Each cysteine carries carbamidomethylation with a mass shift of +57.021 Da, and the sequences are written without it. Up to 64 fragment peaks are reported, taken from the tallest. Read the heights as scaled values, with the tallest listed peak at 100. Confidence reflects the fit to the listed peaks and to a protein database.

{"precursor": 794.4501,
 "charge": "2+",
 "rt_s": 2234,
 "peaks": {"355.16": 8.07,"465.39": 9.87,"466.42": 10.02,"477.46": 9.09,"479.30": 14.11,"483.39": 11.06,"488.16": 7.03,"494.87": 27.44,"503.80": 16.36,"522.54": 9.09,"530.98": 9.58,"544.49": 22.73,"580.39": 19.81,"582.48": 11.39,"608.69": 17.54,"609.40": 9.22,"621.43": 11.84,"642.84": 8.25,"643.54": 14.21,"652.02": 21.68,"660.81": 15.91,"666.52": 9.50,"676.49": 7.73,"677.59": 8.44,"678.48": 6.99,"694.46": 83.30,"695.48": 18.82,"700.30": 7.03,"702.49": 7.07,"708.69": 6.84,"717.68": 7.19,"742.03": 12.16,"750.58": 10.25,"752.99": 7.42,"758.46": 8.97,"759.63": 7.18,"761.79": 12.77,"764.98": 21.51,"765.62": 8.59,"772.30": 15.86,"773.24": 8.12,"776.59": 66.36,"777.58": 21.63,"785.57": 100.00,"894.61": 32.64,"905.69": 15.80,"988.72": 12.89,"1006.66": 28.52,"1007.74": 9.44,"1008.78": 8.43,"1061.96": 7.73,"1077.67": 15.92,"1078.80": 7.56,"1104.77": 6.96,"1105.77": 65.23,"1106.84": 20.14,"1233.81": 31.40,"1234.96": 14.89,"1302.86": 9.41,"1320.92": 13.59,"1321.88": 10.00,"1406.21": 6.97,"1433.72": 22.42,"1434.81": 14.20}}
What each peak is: y3 at 355.16, y4 at 483.39, y5 at 582.48, y8 at 894.61, b4 at 479.30, b5 at 580.39, b6 at 694.46, b8 at 905.69, b9 at 1006.66, b10 at 1105.77, b11 at 1233.81, b12 at 1320.92, b13 at 1433.72, b13 2+ at 717.68, y4-H2O at 465.39, y4-NH3 at 466.42, y13-H2O 2+ at 702.49, b6-H2O at 676.49, b6-NH3 at 677.59, b9-H2O at 988.72, b12-H2O at 1302.86, a6 or y6-NH3 at 666.52, precursor-H2O 2+ at 785.57, b6 isotope at 695.48, b9 isotope at 1007.74, b10 isotope at 1106.84, b11 isotope at 1234.96, b12 isotope at 1321.88, b13 isotope at 1434.81
Leading candidate: R[Label:13C(6)15N(4)]QAITNPNTVQSIK[Label:13C(6)15N(2)]
P(correct): 0.99
Theoretical neutral mass: 1586.8859 Da; Intensity explained: 57%; Backbone bonds with an ion: 9 of 13; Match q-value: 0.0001; Source protein: Chaperone protein DnaK (dnaK, A6QHC3); Protein positions: 55-68; Protein's organism: Staphylococcus aureus

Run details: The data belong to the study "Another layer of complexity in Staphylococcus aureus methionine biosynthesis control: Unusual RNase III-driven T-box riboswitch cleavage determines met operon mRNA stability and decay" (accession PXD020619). The sample was obtained from Staphylococcus aureus subsp. aureus str. Newman. Proteins were proteolysed with trypsin. Fragmentation type: CID. Fragment masses are of low resolution, good to about 0.5 m/z.